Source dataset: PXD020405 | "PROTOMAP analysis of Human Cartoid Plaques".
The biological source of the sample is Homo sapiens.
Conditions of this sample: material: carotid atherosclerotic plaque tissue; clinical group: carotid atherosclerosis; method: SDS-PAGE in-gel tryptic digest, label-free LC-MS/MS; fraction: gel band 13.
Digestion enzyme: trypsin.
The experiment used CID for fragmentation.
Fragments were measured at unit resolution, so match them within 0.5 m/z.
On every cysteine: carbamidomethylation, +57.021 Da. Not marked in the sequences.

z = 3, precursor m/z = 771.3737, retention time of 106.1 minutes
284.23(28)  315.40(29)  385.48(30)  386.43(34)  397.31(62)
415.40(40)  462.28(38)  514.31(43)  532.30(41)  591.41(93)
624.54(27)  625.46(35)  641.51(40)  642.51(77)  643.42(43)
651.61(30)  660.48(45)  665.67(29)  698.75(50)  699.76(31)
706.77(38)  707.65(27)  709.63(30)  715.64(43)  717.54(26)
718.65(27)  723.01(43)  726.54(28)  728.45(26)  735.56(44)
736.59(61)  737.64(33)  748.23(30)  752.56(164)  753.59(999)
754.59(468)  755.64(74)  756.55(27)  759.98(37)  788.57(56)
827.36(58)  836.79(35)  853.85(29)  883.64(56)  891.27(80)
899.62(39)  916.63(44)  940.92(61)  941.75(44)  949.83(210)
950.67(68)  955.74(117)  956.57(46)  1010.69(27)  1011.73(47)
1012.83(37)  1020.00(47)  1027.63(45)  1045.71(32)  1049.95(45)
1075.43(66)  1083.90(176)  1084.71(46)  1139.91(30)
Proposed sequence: TLSLPELEQQQEQQQEQQQ [99%]
PTMs: none | Chemical formula: C95H154N28O39 | Monoisotopic mass: 2311.0928 Da | Intensity explained: 21% | Bonds covered: 11 of 18 | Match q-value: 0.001 | Observed mass: 2311.099 Da | Peptide ends: one end was not made by the enzyme
Labelled peaks: 1083.90 = b18++, 955.74 = b16++, 891.27 = b15++, 736.59 = b7-H2O, 883.64 = b8, 788.57 = y6, 1011.73 = b9, 1027.63 = y8-H2O, 660.48 = y5, 916.63 = y7, 532.30 = y4, 641.51 = b6, 415.40 = b4, 1012.83 = b9 M+1, 737.64 = b7-H2O M+1, 1045.71 = y8